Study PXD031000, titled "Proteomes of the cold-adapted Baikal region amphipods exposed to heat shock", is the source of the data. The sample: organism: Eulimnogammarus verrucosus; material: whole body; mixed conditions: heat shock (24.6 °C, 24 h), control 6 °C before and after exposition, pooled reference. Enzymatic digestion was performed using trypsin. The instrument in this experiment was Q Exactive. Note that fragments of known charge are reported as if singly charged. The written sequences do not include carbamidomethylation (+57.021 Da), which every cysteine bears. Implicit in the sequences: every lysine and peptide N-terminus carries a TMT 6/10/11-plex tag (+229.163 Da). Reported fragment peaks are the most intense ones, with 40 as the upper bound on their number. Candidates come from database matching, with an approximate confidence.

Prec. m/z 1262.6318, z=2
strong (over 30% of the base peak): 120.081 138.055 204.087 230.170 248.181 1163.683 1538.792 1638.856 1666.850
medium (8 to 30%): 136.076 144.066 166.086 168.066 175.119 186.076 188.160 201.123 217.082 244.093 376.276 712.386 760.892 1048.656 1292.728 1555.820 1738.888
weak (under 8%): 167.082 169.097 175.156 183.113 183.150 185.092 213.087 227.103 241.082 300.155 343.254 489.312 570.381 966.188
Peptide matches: {"YKNIADEMDQAFSELSGF picked at isotope +1": 0.60, "YKNIADEMDQ(deam)AFSELSGF": 0.25, "none of these": 0.15}
Either deamidation, or the instrument picked a heavier isotope.
Neutral mass: 2523.249 Da (M+1 peak)
Ions assigned (best match):
mz,ion
120.081,imm(F)
136.076,imm(Y)
166.086,y_1
183.113,LS-18 internal
201.123,LS internal
217.082,SE internal
230.170,whole tag
244.093,DQ internal
300.155,IAD internal
760.892,b_9-18^2
1048.656,b_5
1163.683,b_6
1292.728,b_7
1538.792,b_9
1638.856,a_10
1666.850,b_10